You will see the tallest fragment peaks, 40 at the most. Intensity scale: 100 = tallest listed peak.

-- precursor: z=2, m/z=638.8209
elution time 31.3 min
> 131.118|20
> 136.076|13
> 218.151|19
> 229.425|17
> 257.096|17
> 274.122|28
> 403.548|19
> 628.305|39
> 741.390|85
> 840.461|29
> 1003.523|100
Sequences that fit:
- IC[Carbamidomethyl]YVITHGDAK	confident
Modified residues: carbamidomethylation on C2; Molecular formula: C56H89N15O17S; Calculated mass: 1275.6282 Da; Precursor error: -0.7 ppm; Matched intensity: 81%; Order not shown by the fragments: I1-C2, T6-D9, A10-K11
Fragment ions:
mz,ion
1003.523,y9
741.390,y7
628.305,y6
840.461,y8
274.122,b2
218.151,y2
136.076,imm(Y)

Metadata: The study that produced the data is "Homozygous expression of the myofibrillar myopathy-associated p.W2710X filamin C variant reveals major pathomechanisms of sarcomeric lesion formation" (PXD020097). Species of origin: Mus musculus. Sample details: material: soleus muscle fiber sarcoplasm, laser-microdissected; extract: tryptic digest. Cleaved with trypsin. Recorded on Q Exactive.